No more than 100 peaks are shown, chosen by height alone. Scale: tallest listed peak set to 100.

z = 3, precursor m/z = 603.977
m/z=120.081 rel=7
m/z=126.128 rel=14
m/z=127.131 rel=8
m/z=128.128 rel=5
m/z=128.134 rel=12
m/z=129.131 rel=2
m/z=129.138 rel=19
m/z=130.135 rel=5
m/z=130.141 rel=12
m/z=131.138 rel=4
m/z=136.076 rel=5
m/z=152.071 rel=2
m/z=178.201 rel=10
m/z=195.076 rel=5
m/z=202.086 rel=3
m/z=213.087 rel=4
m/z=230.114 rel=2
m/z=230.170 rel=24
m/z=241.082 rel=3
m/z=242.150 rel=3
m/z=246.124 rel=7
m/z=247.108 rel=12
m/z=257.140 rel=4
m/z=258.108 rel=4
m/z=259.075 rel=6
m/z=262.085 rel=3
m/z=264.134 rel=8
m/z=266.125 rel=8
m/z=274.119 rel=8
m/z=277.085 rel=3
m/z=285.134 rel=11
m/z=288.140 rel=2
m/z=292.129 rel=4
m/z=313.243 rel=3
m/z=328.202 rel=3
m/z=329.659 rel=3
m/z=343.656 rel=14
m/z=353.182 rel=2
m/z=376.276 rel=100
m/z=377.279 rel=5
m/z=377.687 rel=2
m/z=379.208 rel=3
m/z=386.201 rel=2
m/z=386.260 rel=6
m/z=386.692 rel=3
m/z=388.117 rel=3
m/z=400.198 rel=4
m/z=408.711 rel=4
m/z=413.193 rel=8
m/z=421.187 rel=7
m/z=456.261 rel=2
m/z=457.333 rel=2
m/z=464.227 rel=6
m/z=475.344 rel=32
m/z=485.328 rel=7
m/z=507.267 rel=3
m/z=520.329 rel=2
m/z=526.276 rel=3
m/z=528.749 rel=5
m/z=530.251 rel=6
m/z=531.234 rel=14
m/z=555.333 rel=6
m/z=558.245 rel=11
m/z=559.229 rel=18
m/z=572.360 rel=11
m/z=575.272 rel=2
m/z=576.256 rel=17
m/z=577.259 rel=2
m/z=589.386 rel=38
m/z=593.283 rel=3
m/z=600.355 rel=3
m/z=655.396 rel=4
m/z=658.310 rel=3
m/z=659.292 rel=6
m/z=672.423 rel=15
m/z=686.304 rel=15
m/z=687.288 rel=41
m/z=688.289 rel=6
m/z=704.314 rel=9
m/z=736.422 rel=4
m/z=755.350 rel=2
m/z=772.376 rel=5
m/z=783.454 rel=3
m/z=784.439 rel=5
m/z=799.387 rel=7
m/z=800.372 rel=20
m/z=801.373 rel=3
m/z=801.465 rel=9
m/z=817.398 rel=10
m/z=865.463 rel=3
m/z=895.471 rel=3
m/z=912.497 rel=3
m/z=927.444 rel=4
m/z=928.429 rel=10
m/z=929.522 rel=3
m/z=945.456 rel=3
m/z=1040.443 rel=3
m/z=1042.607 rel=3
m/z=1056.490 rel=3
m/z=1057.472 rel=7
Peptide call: QYFHQLQEM[Oxidation]NVK[TMT6plex]
P(correct): 99%
Modifications: oxidation on M9 and a TMT 6/10/11-plex tag on K12
Formula: C78[13C]4H125N20[15N]O23S
Matched intensity: 80%
Protein match: Leucine-rich PPR motif-containing protein, mitochondrial (Lrpprc, Q6PB66)
Location: 605-616
Order not shown by the fragments: Q1-Y2, F3-H4
Fragment annotation: immonium F 120.081, reporter ion 126.128, reporter ion 127.131, reporter ion 128.128, reporter ion 128.134, reporter ion 129.131, reporter ion 129.138, reporter ion 130.135, reporter ion 130.141, reporter ion 131.138, immonium Y 136.076, internal QE-CO 230.114, tag ion 230.170, internal QL 242.150, internal FH-CO 257.140, internal QE 258.108, internal EM[Oxidation]-H2O 259.075, internal M[Oxidation]N 262.085, a2 264.134, internal HQ 266.125, b2-H2O 274.119, internal EM[Oxidation] 277.085, internal FH 285.134, b2 292.129, b5-H2O++ 343.656, y1 376.276, y1 isotope 377.279, internal HQL 379.208, b6-H2O++ 400.198, internal FHQ 413.193, b3-H2O 421.187, y2-H2O 457.333, b7-H2O++ 464.227, y2 475.344, internal HQLQ 507.267, internal FHQL 526.276, b8-H2O++ 528.749, b4-H2O 558.245, b4-NH3 559.229, y3-NH3 572.360, b4 576.256, b4 isotope 577.259, y3 589.386, b10-H2O++ 659.292, y4-CH4SO 672.423, b5-H2O 686.304, b5-NH3 687.288, b5-NH3 isotope 688.289, b5 704.314, y4 736.422, b6-H2O 799.387, b6-NH3 800.372, b6-NH3 isotope 801.373, y5-CH4SO 801.465, b6 817.398, y5 865.463, b7-H2O 927.444, b7-NH3 928.429, y6-CH4SO 929.522, b7 945.456, y7-CH4SO 1042.607, b8-H2O 1056.490, b8-NH3 1057.472

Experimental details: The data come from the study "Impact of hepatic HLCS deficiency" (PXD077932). Sample origin: Mus musculus. Sample conditions: run type: fraction series; material: liver; genotype: Hlcs floxed; time: 24 h fasted; tmt mix: eGFP-injected control and iCre-injected Hlcs liver knockout; fraction: 18. enzyme=trypsin. Acquisition details: instrument Orbitrap Fusion Lumos, fragmentation HCD.